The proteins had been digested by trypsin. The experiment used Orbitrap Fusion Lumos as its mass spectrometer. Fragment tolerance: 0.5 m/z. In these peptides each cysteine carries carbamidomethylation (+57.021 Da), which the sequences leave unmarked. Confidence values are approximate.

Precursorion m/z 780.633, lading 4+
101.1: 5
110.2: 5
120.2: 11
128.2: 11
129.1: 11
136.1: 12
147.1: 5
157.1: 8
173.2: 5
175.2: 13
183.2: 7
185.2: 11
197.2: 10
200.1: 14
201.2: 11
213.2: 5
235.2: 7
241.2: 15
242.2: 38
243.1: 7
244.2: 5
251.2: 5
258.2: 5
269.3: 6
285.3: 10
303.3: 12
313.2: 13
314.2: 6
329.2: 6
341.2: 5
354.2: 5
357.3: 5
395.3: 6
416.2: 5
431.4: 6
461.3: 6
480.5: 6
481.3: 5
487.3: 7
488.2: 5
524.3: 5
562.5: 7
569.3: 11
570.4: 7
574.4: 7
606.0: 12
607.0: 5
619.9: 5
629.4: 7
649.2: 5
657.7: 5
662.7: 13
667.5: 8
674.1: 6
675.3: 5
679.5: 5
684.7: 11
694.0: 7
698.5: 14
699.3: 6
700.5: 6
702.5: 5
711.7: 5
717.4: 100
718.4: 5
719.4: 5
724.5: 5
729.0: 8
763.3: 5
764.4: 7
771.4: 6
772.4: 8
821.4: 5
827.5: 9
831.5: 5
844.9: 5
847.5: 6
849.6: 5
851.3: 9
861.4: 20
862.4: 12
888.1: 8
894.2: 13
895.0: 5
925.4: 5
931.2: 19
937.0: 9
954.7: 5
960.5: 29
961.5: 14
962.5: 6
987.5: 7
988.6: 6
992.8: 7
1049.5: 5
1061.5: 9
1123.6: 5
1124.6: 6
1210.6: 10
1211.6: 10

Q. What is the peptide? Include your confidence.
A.
1) GALAQEATQEHGTQGFAVLSYVYEHEKR, very high

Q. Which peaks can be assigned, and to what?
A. y1 175.2, y2 303.3, y4 569.3, y5 698.5, y6 861.4, y7 960.5, y8 1123.6, y9 1210.6, y9^2+ 606.0, b2 129.1, b3 242.2, b4 313.2, a2 101.1, y1-H2O or b4^2+ 157.1, y2-H2O or y4^2+ 285.3, imm. H 110.2, imm. F 120.2, imm. Y 136.1, y5 M+1 699.3, y6 M+1 862.4, y7 M+1 961.5

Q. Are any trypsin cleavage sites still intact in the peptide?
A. 1: after K27.

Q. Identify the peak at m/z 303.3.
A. m/z: 303.3 | Ion: y2 | Description: the last 2 residues (KR), charge 1+